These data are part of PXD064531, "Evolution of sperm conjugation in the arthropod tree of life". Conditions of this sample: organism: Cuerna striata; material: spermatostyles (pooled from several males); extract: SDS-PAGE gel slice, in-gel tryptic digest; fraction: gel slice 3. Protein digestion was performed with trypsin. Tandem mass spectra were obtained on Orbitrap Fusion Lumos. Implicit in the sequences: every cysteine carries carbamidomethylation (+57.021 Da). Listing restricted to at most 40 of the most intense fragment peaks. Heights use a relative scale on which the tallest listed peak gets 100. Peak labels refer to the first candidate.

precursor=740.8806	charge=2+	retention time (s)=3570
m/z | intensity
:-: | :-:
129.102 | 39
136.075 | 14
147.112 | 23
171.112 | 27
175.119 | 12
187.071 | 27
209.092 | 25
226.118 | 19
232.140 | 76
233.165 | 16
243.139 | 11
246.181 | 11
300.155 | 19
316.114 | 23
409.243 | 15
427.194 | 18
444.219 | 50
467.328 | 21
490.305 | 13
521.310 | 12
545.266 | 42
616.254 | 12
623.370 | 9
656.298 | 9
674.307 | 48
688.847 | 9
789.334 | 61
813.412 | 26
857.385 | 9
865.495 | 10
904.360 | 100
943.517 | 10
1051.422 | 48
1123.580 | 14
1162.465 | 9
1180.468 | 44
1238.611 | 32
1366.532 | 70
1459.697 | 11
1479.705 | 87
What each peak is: [(147.112, "y1 +K"), (246.181, "y2 +V"), (409.243, "y3 +Y"), (623.370, "y5 +TL"), (865.495, "y7 +IE"), (1123.580, "y9 +EE"), (1238.611, "y10 +D"), (243.139, "b2 +NK"), (616.254, "b5 +DEE"), (129.102, "y1-H2O"), (226.118, "b2-NH3"), (136.075, "immonium Y")]
ID: NKDEEIETLYVK
Estimated probability: 0.90
Other candidates: -
Modified residues: none | Formula: C65H105N15O24 | Matched intensity: 19% | Cleavages seen: 7 of 11 | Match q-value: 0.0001 | Order not shown by the fragments: N1-K2, I6-E7, T8-L9
Probably mixed in: IGEEFDDETPDGR, 2+, precursor 740.32. Ions: b2 171.112, y1 175.119, y2 232.140, b3 300.155, y4 444.219, y5 545.266, y6 674.307, y7 789.334, y8 904.360, y9 1051.422, y10 1180.468, y12 1366.532